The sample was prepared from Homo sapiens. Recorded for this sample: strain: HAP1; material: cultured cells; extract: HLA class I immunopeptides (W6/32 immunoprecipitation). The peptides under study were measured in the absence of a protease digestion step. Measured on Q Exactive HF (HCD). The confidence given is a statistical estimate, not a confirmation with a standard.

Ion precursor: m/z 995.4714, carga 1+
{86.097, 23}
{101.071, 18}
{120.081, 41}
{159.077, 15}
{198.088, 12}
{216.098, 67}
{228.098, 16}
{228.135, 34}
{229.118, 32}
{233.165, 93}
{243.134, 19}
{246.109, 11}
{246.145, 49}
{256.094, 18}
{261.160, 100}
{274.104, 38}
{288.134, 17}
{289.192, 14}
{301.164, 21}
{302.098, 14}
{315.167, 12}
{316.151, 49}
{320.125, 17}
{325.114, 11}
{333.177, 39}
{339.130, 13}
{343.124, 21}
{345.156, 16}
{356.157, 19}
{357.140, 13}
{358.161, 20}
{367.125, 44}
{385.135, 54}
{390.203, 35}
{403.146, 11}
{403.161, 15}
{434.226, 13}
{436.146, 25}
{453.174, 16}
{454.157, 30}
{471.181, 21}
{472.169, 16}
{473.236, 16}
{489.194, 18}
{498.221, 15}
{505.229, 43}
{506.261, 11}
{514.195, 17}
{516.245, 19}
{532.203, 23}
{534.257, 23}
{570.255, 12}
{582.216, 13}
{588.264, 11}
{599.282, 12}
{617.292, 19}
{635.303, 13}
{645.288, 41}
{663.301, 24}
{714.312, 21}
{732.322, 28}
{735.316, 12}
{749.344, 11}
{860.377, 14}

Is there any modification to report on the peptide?
No modification to report.

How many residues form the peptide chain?
A total of 9 residues.

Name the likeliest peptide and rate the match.
1. FLEDGTSQV	99%

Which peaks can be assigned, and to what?
ion	m/z
b2	261.160
a2	233.165
y2	246.145
b4	505.229
imm(F)	120.081
b6-18	645.288
y3	333.177
int DGT	274.104
b3	390.203
y2-18	228.135
b7-18	732.322
b6	663.301
imm(L/I)	86.097
int LED	358.161
imm(Q)	101.071
int DGT-18	256.094
y5-18	473.236
int GTS-18	228.098
int EDG	302.098
b8-18	860.377
a6	635.303
y4	434.226
y7	735.316
y3-18	315.167
int EDGT	403.146
int GTS	246.109
y6-18	588.264